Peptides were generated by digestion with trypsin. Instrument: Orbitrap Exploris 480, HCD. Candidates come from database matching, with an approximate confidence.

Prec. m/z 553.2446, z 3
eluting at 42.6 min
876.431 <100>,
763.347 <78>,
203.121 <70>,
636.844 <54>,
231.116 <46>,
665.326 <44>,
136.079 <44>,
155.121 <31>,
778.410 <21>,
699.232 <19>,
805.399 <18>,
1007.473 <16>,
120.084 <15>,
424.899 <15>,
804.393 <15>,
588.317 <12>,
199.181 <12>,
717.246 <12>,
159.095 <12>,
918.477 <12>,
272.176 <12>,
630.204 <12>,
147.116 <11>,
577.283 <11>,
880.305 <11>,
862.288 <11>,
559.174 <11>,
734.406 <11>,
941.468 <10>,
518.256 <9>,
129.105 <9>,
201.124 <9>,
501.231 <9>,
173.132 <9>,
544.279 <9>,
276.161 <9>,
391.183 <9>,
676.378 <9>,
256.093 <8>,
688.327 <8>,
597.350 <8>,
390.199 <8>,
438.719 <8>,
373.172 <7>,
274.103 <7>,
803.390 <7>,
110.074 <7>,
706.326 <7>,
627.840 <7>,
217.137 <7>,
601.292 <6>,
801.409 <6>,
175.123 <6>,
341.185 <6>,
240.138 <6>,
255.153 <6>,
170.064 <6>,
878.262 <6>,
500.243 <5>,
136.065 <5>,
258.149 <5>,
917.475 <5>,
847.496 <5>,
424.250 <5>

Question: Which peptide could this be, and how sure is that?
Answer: C[+45.9877]HGSQASYLFQQDK
Est. probability: 99%

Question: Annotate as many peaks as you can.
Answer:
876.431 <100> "?",
763.347 <78> "?",
203.121 <70> "?",
636.844 <54> "?",
231.116 <46> "?",
665.326 <44> "y5",
136.079 <44> "?",
155.121 <31> "?",
778.410 <21> "y6",
699.232 <19> "b7-H2O",
805.399 <18> "?",
1007.473 <16> "?",
120.084 <15> "?",
424.899 <15> "?",
804.393 <15> "?",
588.317 <12> "?",
199.181 <12> "?",
717.246 <12> "b7",
159.095 <12> "?",
918.477 <12> "?",
272.176 <12> "?",
630.204 <12> "b6",
147.116 <11> "?",
577.283 <11> "?",
880.305 <11> "b8",
862.288 <11> "b8-H2O",
559.174 <11> "b5",
734.406 <11> "?",
941.468 <10> "y7",
518.256 <9> "y4",
129.105 <9> "?",
201.124 <9> "?",
501.231 <9> "y4-NH3",
173.132 <9> "?",
544.279 <9> "?",
276.161 <9> "?",
391.183 <9> "?",
676.378 <9> "?",
256.093 <8> "?",
688.327 <8> "?",
597.350 <8> "?",
390.199 <8> "y3",
438.719 <8> "?",
373.172 <7> "y3-NH3",
274.103 <7> "?",
803.390 <7> "?",
110.074 <7> "immonium H",
706.326 <7> "?",
627.840 <7> "?",
217.137 <7> "?",
601.292 <6> "?",
801.409 <6> "?",
175.123 <6> "?",
341.185 <6> "?",
240.138 <6> "?",
255.153 <6> "?",
170.064 <6> "?",
878.262 <6> "?",
500.243 <5> "y4-H2O",
136.065 <5> "?",
258.149 <5> "?",
917.475 <5> "?",
847.496 <5> "?",
424.250 <5> "?"
Probably co-isolated: VMIGESVDEK, charge 2, m/z 553.78; its peaks: b2 231.116, y3 391.183, y5 577.283, y6 706.326, y7 763.347, y8 876.431, y9 1007.473